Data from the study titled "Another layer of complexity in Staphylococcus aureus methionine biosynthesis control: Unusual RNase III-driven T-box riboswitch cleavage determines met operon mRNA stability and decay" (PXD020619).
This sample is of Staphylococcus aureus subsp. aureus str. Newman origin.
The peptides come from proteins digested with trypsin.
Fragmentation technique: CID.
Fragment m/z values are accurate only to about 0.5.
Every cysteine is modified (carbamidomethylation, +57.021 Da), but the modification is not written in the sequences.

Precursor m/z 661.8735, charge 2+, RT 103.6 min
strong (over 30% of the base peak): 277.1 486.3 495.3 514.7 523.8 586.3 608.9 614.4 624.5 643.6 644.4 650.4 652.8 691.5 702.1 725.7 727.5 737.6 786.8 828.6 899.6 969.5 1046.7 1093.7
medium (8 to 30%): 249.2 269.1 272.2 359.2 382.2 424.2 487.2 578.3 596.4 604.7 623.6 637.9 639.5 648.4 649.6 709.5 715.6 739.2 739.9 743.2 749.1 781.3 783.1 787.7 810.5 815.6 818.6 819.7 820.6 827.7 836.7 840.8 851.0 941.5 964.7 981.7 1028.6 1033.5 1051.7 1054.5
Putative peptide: YLFATIQTLSR(+10.01)
Assignment confidence: firm, 99%
Modified residues: a heavy SILAC label on R11
Molecular formula: C55[13C]6H97N11[15N]4O17
Calculated mass: 1321.7270 Da
Intensity explained: 39%
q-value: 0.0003
Protein match: Uncharacterized protein (NWMN_2386, A0A0H3KIS6)
Taxon: Staphylococcus aureus
Neutral mass: 1321.732 Da
Residues whose order the peaks leave open: Y1-L2, T8-L9, S10-R11
Interpreted peaks: {"249.2": "a2", "272.2": "y2", "277.1": "b2", "424.2": "b3", "486.3": "y4", "495.3": "b4", "523.8": "y9^2", "578.3": "b5-H2O", "596.4": "b5", "614.4": "y5", "652.8": "precursor-H2O^2", "691.5": "b6-H2O", "709.5": "b6", "727.5": "y6", "828.6": "y7", "899.6": "y8", "1028.6": "y9-H2O", "1046.7": "y9", "1051.7": "b9"}